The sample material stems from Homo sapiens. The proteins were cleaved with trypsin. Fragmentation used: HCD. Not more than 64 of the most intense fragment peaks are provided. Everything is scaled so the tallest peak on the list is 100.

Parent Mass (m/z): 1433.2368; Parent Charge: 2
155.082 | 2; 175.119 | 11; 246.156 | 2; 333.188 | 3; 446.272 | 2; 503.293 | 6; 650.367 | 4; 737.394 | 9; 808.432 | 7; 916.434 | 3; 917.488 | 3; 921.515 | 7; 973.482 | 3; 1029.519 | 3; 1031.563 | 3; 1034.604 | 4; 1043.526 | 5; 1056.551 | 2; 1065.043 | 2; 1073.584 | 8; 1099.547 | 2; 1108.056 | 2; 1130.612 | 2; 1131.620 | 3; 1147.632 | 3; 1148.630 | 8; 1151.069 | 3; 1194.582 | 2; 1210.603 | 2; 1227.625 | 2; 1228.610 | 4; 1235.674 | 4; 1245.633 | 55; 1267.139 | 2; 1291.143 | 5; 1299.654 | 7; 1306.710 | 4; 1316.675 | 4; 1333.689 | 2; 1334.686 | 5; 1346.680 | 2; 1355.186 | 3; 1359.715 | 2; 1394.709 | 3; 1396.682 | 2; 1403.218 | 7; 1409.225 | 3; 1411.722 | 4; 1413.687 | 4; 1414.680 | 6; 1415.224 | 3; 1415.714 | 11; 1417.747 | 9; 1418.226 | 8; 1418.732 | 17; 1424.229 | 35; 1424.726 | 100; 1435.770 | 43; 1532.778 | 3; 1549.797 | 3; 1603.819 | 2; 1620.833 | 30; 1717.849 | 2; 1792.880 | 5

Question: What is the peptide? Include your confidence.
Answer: {"GPLPLSSQHRGDADQASNILASFGLSAR": "99%"}

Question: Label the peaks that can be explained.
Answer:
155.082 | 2 [b2]; 175.119 | 11 [y1]; 246.156 | 2 [y2]; 333.188 | 3 [y3]; 446.272 | 2 [y4]; 503.293 | 6 [y5]; 650.367 | 4 [y6]; 737.394 | 9 [y7]; 808.432 | 7 [y8]; 916.434 | 3 [b18++]; 917.488 | 3 [b9]; 921.515 | 7 [y9]; 973.482 | 3 [unknown]; 1029.519 | 3 [b20++]; 1031.563 | 3 [unknown]; 1034.604 | 4 [y10]; 1043.526 | 5 [y20++]; 1056.551 | 2 [b10-NH3]; 1065.043 | 2 [b21++]; 1073.584 | 8 [b10]; 1099.547 | 2 [b22-H2O++]; 1108.056 | 2 [unknown]; 1130.612 | 2 [b11]; 1131.620 | 3 [y11-NH3]; 1147.632 | 3 [unknown]; 1148.630 | 8 [unknown]; 1151.069 | 3 [y22++]; 1194.582 | 2 [y23++]; 1210.603 | 2 [b24++]; 1227.625 | 2 [b12-H2O]; 1228.610 | 4 [b12-NH3]; 1235.674 | 4 [y12]; 1245.633 | 55 [b12]; 1267.139 | 2 [b25++]; 1291.143 | 5 [y25-NH3++]; 1299.654 | 7 [y25++]; 1306.710 | 4 [y13]; 1316.675 | 4 [b13]; 1333.689 | 2 [unknown]; 1334.686 | 5 [unknown]; 1346.680 | 2 [unknown]; 1355.186 | 3 [unknown]; 1359.715 | 2 [unknown]; 1394.709 | 3 [unknown]; 1396.682 | 2 [unknown]; 1403.218 | 7 [unknown]; 1409.225 | 3 [unknown]; 1411.722 | 4 [unknown]; 1413.687 | 4 [b14-H2O]; 1414.680 | 6 [b14-NH3]; 1415.224 | 3 [unknown]; 1415.714 | 11 [unknown]; 1417.747 | 9 [y14-NH3]; 1418.226 | 8 [unknown]; 1418.732 | 17 [unknown]; 1424.229 | 35 [precursor-H2O++]; 1424.726 | 100 [precursor-NH3++]; 1435.770 | 43 [unknown]; 1532.778 | 3 [y15-NH3]; 1549.797 | 3 [y15]; 1603.819 | 2 [y16-NH3]; 1620.833 | 30 [y16]; 1717.849 | 2 [unknown]; 1792.880 | 5 [y18]